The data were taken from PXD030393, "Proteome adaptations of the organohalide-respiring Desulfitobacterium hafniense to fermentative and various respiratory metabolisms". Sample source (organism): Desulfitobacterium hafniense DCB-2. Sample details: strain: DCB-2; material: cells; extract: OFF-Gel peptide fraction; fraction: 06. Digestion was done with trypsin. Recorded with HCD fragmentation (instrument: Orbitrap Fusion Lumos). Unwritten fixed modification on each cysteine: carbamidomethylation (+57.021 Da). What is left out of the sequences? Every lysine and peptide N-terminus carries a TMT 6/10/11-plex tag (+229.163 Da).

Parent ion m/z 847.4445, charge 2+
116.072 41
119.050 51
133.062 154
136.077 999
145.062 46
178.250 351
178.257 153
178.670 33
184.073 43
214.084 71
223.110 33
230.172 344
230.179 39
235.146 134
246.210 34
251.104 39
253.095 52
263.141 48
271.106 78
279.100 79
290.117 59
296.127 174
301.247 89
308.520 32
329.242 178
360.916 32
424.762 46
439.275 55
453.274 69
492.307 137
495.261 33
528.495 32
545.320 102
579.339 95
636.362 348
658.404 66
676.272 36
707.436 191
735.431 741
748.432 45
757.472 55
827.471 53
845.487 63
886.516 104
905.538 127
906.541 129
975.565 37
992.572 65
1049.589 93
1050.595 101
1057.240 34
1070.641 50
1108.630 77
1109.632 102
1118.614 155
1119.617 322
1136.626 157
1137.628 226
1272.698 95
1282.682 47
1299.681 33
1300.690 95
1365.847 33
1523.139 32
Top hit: VYSGVLGSGSYVYN
Assignment confidence: high
Modified residues: only the fixed ones; Monoisotopic mass: 1692.8562 Da; Explained intensity: 63%; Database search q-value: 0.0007; Organism: Desulfitobacterium hafniense; Neutral mass: 1692.874 Da; Order taken from the database: L6-G7
Fragment ions: {"y1": 133.06, "immonium Y": 136.08, "internal-SG": 145.06, "internal-YS-CO": 223.11, "tag ion": 230.17, "internal-YV-CO": 235.15, "internal-YS": 251.10, "internal-YV": 263.14, "y2-NH3": 279.10, "y2": 296.13, "a1": 301.25, "b1": 329.24, "b2": 492.31, "b3": 579.34, "b4": 636.36, "a5": 707.44, "b5": 735.43, "b7": 905.54, "b7 13C": 906.54, "b8": 992.57, "b9": 1049.59, "b9 13C": 1050.60, "a10": 1108.63, "a10 13C": 1109.63, "b10-H2O": 1118.61, "b10": 1136.63, "b11": 1299.68}